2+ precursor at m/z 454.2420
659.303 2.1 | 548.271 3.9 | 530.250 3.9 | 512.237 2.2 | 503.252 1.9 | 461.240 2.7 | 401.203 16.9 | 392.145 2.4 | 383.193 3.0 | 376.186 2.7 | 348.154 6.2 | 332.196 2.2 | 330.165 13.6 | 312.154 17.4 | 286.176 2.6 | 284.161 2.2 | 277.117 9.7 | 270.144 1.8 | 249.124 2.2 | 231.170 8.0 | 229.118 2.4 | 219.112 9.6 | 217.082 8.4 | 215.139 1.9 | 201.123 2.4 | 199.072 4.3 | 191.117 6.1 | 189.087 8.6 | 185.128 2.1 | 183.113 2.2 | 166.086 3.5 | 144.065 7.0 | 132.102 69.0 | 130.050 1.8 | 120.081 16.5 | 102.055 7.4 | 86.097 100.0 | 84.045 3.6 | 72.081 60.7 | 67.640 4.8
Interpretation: DTLAFEVL, 0.99
Modifications: none
Molecular formula: C42H66N8O14
Calculated mass: 906.4698 Da
Precursor error: -0.4 ppm
Intensity explained: 92%
Bonds covered: 6 of 7
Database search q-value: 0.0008
From protein: N-terminal acetyltransferase A complex catalytic subunit ARD1 (ARD1, P07347)
Species: Saccharomyces cerevisiae
Observed mass: 906.469 Da
Residues the ladder does not order: D1-T2
Annotation: 72.081 -> imm. V, 84.045 -> imm. E-18, 86.097 -> imm. L/I, 102.055 -> imm. E, 120.081 -> imm. F, 132.102 -> y1, 185.128 -> int. LA, 189.087 -> a2, 191.117 -> int. AF-28, 199.072 -> b2-18, 201.123 -> int. EV-28, 215.139 -> int. TL, 217.082 -> b2, 219.112 -> int. AF, 229.118 -> int. EV, 231.170 -> y2, 249.124 -> int. FE-28, 277.117 -> int. FE, 286.176 -> int. TLA, 312.154 -> b3-18, 330.165 -> b3, 332.196 -> int. LAF, 348.154 -> int. AFE, 376.186 -> int. FEV, 383.193 -> b4-18, 401.203 -> b4, 461.240 -> int. LAFE, 548.271 -> b5, 659.303 -> b6-18

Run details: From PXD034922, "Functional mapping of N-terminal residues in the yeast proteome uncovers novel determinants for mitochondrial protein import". Organism(s): Saccharomyces cerevisiae. The sample: strain: BY4741; material: cells; genotype: ARD1-protein A tagged; treatment: bait Ard1p (NatA); extract: IgG affinity purification of translating ribosomes (sel-TRAP). Protein cleavage by trypsin. How were the spectra acquired? On Q Exactive, using HCD.